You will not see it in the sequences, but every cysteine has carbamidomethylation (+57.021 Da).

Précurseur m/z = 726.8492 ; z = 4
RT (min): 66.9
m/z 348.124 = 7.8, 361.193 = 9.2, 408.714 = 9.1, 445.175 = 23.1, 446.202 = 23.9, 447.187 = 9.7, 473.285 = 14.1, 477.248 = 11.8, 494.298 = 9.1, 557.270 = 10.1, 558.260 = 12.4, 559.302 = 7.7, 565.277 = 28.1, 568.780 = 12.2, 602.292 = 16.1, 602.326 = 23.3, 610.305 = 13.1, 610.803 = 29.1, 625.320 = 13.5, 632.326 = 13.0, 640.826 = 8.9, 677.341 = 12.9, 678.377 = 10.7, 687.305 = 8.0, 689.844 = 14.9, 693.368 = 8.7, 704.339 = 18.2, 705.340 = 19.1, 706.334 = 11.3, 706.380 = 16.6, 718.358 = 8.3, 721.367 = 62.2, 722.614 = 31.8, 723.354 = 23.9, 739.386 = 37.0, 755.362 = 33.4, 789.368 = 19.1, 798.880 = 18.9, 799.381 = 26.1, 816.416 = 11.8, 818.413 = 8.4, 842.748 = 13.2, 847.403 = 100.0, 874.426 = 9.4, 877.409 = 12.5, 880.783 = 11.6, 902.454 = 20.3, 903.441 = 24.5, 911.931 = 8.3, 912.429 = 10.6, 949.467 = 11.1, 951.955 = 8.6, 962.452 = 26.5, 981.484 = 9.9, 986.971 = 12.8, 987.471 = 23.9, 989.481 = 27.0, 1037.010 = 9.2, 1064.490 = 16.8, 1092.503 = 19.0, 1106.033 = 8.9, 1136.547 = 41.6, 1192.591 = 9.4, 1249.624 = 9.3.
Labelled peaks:
473.29 → y4
602.33 → y5 +E
739.39 → y6 +H
902.45 → y7 +Y
989.48 → y8 +S
1136.55 → y9 +F
568.78 → y9++
1249.62 → y10 +I
625.32 → y10++
689.84 → y11++ +E
755.36 → y12++ +M
798.88 → y13++ +S
847.40 → y14++ +P
565.28 → y14+++
911.93 → y15++ +E
962.45 → y16++ +T
1092.50 → y18++ +PY
721.37 → b6
361.19 → b6++
818.41 → b7 +P
981.48 → b8 +Y
704.34 → b6-NH3
693.37 → a6
348.12 → int(SME)
445.18 → int(EPSM)
446.20 → int(PAYN)
558.26 → int(PSMEI)
799.38 → y13++ M+1
912.43 → y15++ M+1
First choice: FKPAYNPYTEPSMEIFSYHEGLQR (high, 99%)
Mods: none
Chemical formula: C134H190N32O39S
Calculated mass: 2903.3589 Da
Precursor mass error: +3.0 ppm
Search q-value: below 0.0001
Measured neutral mass: 2903.368 Da
Order not shown by the fragments: F1-N6, G21-R24

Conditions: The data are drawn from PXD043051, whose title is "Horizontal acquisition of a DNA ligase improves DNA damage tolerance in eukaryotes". Sample: Adineta vaga. Sample details: material: whole animal soluble protein extract. The peptides result from digestion with trypsin. Which instrument? timsTOF Pro.